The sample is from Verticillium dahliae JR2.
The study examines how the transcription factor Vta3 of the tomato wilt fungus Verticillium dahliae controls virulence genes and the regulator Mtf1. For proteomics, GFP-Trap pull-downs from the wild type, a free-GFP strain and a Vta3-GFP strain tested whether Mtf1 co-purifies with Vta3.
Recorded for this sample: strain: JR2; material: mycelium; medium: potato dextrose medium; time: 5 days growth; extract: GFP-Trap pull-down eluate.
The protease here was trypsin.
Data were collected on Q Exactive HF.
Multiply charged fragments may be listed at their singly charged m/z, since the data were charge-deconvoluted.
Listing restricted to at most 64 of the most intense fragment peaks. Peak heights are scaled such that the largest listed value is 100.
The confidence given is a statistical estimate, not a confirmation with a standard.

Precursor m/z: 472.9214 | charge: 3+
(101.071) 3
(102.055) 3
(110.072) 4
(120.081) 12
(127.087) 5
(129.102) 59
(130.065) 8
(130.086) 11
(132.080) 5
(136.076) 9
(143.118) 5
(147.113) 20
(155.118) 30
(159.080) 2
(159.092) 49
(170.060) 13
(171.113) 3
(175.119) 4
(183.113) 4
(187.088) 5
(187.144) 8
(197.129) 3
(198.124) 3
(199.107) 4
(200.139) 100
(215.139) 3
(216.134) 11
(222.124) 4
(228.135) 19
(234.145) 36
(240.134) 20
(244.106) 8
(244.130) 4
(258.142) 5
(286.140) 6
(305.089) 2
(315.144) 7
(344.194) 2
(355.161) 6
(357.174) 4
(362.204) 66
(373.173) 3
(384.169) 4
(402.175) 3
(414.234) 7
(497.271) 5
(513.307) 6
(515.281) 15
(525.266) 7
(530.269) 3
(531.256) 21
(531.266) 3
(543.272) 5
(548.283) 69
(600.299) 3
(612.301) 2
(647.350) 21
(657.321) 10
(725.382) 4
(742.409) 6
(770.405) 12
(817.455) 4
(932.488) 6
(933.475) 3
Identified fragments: 102.055 [Imm-E] | 129.102 [y(1)-H2O] | 130.086 [y(1)-NH3] | 143.118 [int GL-CO] | 147.113 [y(1)] | 159.092 [Imm-W] | 171.113 [int GL] | 200.139 [a(2)] | 216.134 [y(2)-H2O] | 228.135 [b(2)] | 234.145 [y(2)] | 244.106 [int WG] | 244.130 [int KD] | 286.140 [int DGL] | 315.144 [int WGA] | 344.194 [y(4)-H2O] | 355.161 [int EKD-H2O] | 357.174 [b(3)] | 362.204 [y(4)] | 373.173 [int EKD] | 402.175 [int WGAS] | 414.234 [int KDGL] | 530.269 [y(5)-H2O] | 531.256 [y(5)-NH3] | 548.283 [y(5)] | 600.299 [b(5)] | 647.350 [y(6)] | 657.321 [b(6)] | 742.409 [a(7)] | 770.405 [b(7)] | 817.455 [y(8)] | 932.488 [y(9)]
Peptide candidates:
1. [Carbamidomethyl]-GIEKDGLVWGASK, likely
Observed mass: 1415.742 Da